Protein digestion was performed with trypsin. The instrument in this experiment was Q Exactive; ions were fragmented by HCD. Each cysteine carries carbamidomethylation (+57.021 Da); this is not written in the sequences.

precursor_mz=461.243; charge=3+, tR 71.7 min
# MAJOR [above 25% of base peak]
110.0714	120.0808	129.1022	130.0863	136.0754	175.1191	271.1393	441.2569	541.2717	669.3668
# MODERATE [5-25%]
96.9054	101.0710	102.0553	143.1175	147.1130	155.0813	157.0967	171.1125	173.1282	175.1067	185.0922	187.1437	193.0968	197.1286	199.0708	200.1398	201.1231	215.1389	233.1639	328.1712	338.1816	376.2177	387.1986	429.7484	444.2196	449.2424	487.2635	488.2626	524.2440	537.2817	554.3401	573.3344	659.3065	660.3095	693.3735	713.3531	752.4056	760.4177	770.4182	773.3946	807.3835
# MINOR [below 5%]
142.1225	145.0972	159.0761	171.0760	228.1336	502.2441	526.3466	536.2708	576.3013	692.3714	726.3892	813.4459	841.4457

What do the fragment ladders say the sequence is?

The neutral mass of the precursor (m/z 461.243, 3+) is 1380.707 Da.

Start at 19.018 (water plus a proton) and follow the y series from the C-terminus:
y1 175.1191: +156.1013 = R
y3 387.1986: +212.0795 = a gap (could be D + P, in either order)
y4 444.2196: +57.0210 = G
y5 541.2717: +97.0521 = P
y7 713.3531: +172.0814 = a gap (could be A + T, in either order)
End of the y ladder to MH+: 668.36 = an unresolved gap

From a start of one proton (1.007), the b ions read from the N-terminal end:
b? 328.1712: +327.1639 = an unresolved gap
b? 441.2569: +113.0857 = L/I
b? 554.3401: +113.0832 = L/I
b? 669.3668: +115.0267 = D
b? 770.4182: +101.0514 = T
b? 841.4457: +71.0275 = A

Together the steps give [327.1639 Da]LLDTAPG[212.0795 Da]R, with each open stretch written as its mass. L is written for L/I.

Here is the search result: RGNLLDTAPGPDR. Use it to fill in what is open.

327.1639: RGN, 327.166 by calculation
212.0795: PD, 212.080 by calculation
The peptide's calculated mass is 1380.711 Da.

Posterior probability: 99%
Assigned peaks:
* 155.08 = internal-PG
* 175.12 = y1+
* 200.14 = internal-NL-CO
* 228.13 = internal-NL
* 271.14 = y5++
* 328.17 = b3+
* 387.20 = y3+
* 441.26 = b4+
* 444.22 = y4+
* 524.24 = y5-NH3+
* 526.35 = a5+
* 541.27 = y5+
* 554.34 = b5+
* 669.37 = b6+
* 713.35 = y7+
* 752.41 = b7-H2O+
* 770.42 = b7+
* 841.45 = b8+